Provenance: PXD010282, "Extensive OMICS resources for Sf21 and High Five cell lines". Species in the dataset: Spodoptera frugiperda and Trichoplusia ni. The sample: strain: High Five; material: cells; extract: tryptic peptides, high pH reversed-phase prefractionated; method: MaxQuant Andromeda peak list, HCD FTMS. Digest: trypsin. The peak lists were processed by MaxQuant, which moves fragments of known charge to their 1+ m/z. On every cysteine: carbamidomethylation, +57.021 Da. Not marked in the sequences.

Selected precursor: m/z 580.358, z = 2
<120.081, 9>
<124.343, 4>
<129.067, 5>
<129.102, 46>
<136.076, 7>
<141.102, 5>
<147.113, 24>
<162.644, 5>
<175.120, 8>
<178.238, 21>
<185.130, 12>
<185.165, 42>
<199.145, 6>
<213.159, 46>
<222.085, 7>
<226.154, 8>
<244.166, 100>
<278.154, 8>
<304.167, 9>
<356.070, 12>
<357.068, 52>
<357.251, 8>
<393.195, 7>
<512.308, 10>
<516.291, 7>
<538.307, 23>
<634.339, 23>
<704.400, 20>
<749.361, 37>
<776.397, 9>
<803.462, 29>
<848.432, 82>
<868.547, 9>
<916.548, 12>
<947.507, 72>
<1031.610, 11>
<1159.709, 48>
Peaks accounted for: 129.10 is y1-H2O, 136.08 is imm(Y), 147.11 is y1, 226.15 is y2-H2O, 244.17 is y2, 357.25 is y3, 704.40 is b6, 803.46 is b7, 868.55 is y8, 916.55 is b8, 1031.61 is y9, 1159.71 is parent
Proposed sequence: KYDIIAVIPK (near certain)
Modified residues: none | Theoretical neutral mass: 1158.7012 Da | Matched intensity: 38% | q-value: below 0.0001 | Protein's organism: Trichoplusia ni | Neutral mass: 1158.701 Da | Order not fixed by the main ion series: D3-A6